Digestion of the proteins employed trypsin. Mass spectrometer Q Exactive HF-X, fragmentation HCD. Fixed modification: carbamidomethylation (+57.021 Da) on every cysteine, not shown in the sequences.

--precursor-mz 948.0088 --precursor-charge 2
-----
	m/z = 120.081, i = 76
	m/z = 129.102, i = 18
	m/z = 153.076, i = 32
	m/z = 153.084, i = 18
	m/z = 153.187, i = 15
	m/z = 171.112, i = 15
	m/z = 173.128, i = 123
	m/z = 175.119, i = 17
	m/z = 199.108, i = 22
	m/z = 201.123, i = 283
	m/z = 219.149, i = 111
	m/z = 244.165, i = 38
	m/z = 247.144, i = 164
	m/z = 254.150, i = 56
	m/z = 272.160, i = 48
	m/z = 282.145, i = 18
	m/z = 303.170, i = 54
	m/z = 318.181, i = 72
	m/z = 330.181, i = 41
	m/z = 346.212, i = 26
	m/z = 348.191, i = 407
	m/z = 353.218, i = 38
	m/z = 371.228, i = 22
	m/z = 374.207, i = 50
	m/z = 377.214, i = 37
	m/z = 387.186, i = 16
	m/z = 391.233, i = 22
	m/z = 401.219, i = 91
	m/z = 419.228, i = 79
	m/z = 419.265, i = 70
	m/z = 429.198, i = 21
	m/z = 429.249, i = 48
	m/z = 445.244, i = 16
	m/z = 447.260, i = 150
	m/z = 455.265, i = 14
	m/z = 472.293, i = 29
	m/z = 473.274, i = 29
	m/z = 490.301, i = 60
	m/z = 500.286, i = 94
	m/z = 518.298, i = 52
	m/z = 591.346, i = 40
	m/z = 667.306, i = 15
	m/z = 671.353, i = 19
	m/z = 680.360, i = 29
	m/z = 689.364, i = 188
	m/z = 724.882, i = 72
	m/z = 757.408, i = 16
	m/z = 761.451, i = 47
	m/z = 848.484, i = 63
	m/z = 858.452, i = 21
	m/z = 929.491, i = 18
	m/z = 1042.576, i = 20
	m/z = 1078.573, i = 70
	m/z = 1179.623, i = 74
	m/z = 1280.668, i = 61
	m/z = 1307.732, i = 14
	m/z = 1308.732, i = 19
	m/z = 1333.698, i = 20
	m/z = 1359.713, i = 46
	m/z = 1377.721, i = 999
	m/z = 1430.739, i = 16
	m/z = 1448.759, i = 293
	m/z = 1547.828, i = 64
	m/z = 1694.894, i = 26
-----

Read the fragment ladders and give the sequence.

The precursor ion at m/z 948.0088 carries charge 2+, so its neutral mass is 1894.003 Da.

Series: y; read from: C-terminus; start: water plus a proton (19.018):
y1 175.119: +156.101 = R
y3 377.214: +202.095 = a gap that could be A + M, or T + T
y4 490.301: +113.087 = L/I
y5 591.346: +101.045 = T
y7 761.451: +170.105 = a gap that could be A + V, or G + L/I
y8 848.484: +87.033 = S
y10 1078.573: +230.089 = a gap that could be E + T, or M + V
y11 1179.623: +101.050 = T
y12 1280.668: +101.045 = T
y13 1377.721: +97.053 = P
y14 1448.759: +71.038 = A
y15 1547.828: +99.069 = V
y16 1694.894: +147.066 = F
End of the y ladder to MH+: 200.12 = a gap that could be L/I + S, or T + V

b series, N-terminal residue first, counted from a proton (1.007):
b2 201.123: +200.116 = a gap that could be L/I + S, or T + V
b3 348.191: +147.068 = F
b4 447.260: +99.069 = V
b5 518.298: +71.038 = A

These steps get as far as [gap 200.116]FVAPTT[gap 230.089]S[gap 170.105]TL[gap 202.095]R, leaving the gaps open. Read L as L or I.

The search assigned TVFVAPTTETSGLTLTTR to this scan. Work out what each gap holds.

The gap of 200.116 is TV, calculated 200.116.
The gap of 230.089 is ET, calculated 230.090.
The gap of 170.105 is GL, calculated 170.106.
The gap of 202.095 is TT, calculated 202.095.
The whole peptide comes to 1894.005 Da, against 1894.003 measured.

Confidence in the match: 99%
Peak labels:
- imm(F), 120.081
- internal VA, 171.112
- a2, 173.128
- y1, 175.119
- internal PT, 199.108
- b2, 201.123
- internal VF-CO, 219.149
- internal VF, 247.144
- internal GLT-H2O, 254.150
- internal GLT, 272.160
- internal FVA, 318.181
- b3-H2O, 330.181
- internal VFV, 346.212
- b3, 348.191
- y3, 377.214
- a4, 419.265
- internal PTTE, 429.198
- b4-H2O, 429.249
- b4, 447.260
- y4-H2O, 472.293
- y4-NH3, 473.274
- y4, 490.301
- b5-H2O, 500.286
- b5, 518.298
- y5, 591.346
- y13-H2O++, 680.360
- y13++, 689.364
- y14++, 724.882
- y7, 761.451
- y8, 848.484
- y10, 1078.573
- y11, 1179.623
- y12, 1280.668
- y13-H2O, 1359.713
- y13, 1377.721
- y14-H2O, 1430.739
- y14, 1448.759
- y15, 1547.828
- y16, 1694.894